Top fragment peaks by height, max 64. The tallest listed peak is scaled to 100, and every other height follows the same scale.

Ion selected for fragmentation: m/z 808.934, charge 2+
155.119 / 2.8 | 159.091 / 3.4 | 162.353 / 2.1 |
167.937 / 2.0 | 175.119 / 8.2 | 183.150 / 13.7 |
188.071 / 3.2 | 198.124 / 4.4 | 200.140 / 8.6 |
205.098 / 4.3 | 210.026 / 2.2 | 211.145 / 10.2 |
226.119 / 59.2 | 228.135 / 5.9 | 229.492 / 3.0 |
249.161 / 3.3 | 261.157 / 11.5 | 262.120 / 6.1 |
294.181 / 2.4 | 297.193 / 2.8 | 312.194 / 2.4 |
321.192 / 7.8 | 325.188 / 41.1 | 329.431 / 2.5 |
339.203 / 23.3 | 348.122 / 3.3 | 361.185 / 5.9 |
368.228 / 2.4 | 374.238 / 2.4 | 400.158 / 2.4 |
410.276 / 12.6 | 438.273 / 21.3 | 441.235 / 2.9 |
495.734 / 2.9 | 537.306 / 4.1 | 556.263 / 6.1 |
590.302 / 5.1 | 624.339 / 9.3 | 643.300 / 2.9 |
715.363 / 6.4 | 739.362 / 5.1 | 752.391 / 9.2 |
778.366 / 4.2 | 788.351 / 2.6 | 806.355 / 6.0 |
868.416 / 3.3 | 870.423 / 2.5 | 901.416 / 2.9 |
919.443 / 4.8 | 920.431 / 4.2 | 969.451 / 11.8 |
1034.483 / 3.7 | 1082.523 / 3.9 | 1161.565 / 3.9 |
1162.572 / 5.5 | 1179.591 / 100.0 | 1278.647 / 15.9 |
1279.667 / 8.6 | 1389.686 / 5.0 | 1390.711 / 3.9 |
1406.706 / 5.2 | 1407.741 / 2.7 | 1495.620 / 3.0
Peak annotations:
- a(2), 183.150
- internal PQ-28, 198.124
- internal QV-28, 200.140
- b(2), 211.145
- internal PQ, 226.119
- internal QV, 228.135
- y(2), 261.157
- internal PIT-18, 294.181
- internal PIT, 312.194
- b(3)-18, 321.192
- internal PQV, 325.188
- b(3), 339.203
- y(3), 374.238
- a(4), 410.276
- b(4), 438.273
- internal PITE, 441.235
- y(4), 537.306
- internal PITED, 556.263
- y(10)^2, 590.302
- y(5), 624.339
- internal PITEDS, 643.300
- y(6), 739.362
- y(13)^2, 752.391
- y(7), 868.416
- y(8), 969.451
- y(9), 1082.523
- y(10)-18, 1161.565
- y(10)-17, 1162.572
- y(10), 1179.591
- y(11), 1278.647
- y(12)-17, 1389.686
- y(12), 1406.706
Interpretation: IPQVPITEDSYLNK
Match confidence: 0.99
Mods: none
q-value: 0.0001
Measured neutral mass: 1615.853 Da

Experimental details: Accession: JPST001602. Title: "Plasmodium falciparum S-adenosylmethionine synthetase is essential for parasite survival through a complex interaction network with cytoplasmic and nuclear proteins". Sample conditions: organism: Plasmodium falciparum; strain: NF54; extract: streptavidin pull-down of biotinylated proteins; method: nanoLC-MS/MS Orbitrap Exploris 480 DDA positive mode. For digestion, trypsin was used. Fragmentation = HCD.